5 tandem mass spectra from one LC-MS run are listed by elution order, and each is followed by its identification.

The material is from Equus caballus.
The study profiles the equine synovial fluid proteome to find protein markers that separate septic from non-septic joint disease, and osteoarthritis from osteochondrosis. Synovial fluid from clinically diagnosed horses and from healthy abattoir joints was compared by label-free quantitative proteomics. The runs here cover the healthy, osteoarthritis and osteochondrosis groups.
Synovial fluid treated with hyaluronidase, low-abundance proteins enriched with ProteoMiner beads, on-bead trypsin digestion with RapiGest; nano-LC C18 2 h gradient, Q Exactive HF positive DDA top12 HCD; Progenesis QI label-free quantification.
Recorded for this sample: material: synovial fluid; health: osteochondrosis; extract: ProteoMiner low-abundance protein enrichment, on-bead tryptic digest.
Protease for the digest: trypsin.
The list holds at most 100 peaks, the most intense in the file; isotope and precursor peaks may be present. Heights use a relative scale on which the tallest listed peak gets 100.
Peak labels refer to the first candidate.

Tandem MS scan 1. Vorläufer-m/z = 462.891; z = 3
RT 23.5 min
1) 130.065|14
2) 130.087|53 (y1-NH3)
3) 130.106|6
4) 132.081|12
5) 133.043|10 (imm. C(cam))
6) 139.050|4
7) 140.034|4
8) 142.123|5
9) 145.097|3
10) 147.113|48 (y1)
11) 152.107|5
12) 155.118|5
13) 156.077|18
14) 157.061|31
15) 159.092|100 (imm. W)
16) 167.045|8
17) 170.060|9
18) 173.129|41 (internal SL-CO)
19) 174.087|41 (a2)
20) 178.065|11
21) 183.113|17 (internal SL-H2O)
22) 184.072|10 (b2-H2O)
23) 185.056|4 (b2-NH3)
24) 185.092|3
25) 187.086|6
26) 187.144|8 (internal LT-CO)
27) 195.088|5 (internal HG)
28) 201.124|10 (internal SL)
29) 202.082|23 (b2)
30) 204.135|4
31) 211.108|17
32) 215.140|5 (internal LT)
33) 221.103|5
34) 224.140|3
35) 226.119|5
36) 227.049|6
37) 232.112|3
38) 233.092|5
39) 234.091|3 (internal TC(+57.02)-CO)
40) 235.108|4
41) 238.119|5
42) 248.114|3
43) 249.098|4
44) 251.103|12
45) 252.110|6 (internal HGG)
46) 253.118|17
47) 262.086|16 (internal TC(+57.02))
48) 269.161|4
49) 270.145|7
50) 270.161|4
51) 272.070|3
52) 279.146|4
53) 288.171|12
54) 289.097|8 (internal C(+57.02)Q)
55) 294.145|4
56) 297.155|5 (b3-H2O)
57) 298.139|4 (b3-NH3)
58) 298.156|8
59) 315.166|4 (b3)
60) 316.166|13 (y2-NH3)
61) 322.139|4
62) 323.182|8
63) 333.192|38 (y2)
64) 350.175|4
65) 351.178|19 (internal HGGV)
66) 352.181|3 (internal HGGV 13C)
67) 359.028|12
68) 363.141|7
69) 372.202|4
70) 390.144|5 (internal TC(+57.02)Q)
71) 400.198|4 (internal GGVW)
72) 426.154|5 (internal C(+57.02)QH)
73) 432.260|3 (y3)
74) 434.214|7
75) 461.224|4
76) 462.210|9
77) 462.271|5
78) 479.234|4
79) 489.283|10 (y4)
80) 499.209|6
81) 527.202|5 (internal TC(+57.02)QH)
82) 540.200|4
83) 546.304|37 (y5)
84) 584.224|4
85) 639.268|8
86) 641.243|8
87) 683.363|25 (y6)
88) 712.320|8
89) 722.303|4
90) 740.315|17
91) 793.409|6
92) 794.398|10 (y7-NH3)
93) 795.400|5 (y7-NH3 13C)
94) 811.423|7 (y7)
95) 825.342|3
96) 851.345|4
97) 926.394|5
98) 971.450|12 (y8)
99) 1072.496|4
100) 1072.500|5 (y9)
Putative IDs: {"NSLTC(+57.02)QHGGVWK": "very high"}
Calculated mass: 1385.6510 Da
Backbone bonds with an ion: 10 of 11
Protein's organism: Equus caballus

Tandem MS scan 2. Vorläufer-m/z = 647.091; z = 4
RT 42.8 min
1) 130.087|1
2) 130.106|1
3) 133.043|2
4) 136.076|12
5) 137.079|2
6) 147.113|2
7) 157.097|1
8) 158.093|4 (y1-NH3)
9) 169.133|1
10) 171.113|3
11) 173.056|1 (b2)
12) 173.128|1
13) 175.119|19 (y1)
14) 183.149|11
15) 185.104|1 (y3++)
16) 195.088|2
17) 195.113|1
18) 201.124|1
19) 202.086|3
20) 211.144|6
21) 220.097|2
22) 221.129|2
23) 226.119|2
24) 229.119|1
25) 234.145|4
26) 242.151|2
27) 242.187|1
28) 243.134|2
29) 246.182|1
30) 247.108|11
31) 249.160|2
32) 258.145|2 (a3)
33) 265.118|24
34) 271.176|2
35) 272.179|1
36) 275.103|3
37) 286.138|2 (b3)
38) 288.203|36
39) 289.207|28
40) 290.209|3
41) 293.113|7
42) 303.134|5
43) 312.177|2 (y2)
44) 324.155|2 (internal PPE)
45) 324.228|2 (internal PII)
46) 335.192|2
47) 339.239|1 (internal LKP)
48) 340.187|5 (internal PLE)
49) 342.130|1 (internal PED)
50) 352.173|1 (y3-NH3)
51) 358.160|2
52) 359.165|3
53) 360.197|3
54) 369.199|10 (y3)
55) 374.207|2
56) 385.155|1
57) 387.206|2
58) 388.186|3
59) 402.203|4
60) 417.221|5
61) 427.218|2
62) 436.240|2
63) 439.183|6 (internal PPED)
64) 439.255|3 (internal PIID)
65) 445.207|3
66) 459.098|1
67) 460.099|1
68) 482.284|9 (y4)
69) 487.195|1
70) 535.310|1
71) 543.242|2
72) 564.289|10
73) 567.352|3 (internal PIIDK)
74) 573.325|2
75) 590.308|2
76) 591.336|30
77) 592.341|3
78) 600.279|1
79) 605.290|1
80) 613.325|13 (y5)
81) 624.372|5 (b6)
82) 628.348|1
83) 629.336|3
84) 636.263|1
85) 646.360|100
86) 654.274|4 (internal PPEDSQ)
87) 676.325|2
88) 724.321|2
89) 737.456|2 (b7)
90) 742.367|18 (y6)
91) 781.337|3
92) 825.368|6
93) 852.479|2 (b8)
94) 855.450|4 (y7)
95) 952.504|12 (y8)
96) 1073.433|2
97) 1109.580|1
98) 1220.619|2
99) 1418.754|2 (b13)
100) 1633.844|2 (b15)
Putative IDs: {"DGLKPIIDKPPEDSQPLEMLGHR": "very high"}
Calculated mass: 2584.3319 Da
Backbone bonds with an ion: 14 of 22
Protein's organism: Equus caballus

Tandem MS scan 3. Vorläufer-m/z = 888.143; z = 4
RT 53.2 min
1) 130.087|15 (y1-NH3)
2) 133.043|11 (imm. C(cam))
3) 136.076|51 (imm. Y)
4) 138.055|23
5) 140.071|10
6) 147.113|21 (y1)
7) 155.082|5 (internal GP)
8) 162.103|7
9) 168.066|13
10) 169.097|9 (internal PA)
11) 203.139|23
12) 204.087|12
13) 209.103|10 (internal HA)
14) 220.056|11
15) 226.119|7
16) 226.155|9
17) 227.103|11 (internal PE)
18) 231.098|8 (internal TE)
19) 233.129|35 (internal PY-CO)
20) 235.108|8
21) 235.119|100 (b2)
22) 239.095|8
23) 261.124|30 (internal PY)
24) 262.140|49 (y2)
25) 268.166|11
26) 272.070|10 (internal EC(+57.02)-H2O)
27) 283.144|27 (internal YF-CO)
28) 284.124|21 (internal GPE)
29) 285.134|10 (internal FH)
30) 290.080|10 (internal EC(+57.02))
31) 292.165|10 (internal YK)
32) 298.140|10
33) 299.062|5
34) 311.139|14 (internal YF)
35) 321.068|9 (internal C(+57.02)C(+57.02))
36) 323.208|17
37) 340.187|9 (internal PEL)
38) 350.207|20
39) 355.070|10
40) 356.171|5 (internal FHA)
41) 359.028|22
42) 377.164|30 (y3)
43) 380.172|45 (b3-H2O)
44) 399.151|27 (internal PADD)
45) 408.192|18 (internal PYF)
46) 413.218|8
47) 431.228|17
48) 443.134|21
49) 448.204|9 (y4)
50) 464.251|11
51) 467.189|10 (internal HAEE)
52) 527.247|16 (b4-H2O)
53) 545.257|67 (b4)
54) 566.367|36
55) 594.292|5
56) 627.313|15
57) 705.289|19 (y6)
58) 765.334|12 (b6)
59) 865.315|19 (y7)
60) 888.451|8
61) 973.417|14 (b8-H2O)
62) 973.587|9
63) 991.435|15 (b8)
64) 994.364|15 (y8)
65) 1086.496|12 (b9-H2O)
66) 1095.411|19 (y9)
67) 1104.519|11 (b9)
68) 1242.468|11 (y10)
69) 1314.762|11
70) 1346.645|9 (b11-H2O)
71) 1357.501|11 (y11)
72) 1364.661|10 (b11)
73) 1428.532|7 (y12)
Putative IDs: {"HPYFYGPELLFHAEEYKADFTEC(+57.02)C(+57.02)PADDK": "very high"}
Calculated mass: 3548.5329 Da
Backbone bonds with an ion: 17 of 28
Protein's organism: Equus caballus

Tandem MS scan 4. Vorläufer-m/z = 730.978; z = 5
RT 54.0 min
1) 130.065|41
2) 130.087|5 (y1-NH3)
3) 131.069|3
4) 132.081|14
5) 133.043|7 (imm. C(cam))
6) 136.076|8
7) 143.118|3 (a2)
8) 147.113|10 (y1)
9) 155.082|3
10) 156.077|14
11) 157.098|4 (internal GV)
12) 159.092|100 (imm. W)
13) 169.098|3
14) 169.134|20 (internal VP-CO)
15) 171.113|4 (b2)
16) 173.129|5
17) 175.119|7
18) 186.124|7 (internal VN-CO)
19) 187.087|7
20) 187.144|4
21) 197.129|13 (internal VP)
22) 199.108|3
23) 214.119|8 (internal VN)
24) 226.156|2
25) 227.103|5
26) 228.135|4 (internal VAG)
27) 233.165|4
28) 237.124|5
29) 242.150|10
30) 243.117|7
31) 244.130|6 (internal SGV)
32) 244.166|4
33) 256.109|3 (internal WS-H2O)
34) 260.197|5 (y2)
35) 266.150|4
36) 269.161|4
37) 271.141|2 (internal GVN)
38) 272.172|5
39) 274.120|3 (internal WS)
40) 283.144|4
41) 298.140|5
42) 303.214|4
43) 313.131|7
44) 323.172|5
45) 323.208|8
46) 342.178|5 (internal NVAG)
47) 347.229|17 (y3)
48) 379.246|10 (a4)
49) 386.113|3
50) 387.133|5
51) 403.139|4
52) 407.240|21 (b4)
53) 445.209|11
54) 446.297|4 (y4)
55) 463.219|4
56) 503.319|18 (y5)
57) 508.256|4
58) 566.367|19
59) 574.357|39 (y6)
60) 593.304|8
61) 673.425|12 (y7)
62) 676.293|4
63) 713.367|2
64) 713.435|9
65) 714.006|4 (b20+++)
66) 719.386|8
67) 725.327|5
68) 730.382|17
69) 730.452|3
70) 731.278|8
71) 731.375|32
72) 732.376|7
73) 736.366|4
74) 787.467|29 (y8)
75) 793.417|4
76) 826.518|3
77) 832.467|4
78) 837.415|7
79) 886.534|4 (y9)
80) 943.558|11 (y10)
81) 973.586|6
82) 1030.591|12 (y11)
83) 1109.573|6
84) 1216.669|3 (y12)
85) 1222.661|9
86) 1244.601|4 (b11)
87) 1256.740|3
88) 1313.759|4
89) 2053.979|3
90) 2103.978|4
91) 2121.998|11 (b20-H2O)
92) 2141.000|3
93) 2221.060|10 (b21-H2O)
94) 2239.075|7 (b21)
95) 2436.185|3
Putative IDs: {"LGVHPLSC(+57.02)HGWILGEHGDSSVPVWSGVNVAGVSLK": "very high"}
Calculated mass: 3649.8464 Da
Backbone bonds with an ion: 17 of 34

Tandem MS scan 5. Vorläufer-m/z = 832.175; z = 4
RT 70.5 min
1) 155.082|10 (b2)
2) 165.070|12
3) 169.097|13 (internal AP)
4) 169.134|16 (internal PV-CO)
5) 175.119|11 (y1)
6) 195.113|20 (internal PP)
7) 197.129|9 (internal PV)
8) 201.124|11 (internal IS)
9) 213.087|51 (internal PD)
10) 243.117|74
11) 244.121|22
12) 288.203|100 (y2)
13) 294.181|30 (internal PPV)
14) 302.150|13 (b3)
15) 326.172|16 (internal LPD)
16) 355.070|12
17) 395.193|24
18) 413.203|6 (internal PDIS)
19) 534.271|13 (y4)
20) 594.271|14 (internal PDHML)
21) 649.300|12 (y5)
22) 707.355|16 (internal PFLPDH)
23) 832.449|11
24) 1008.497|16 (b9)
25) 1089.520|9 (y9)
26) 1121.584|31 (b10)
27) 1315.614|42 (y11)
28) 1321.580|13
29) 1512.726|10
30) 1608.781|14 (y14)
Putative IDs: {"GPFLPDHMLLPDISLAPPVPEGVFHDMDLR": "high"}
Calculated mass: 3324.6675 Da
Backbone bonds with an ion: 11 of 29
Protein's organism: Equus caballus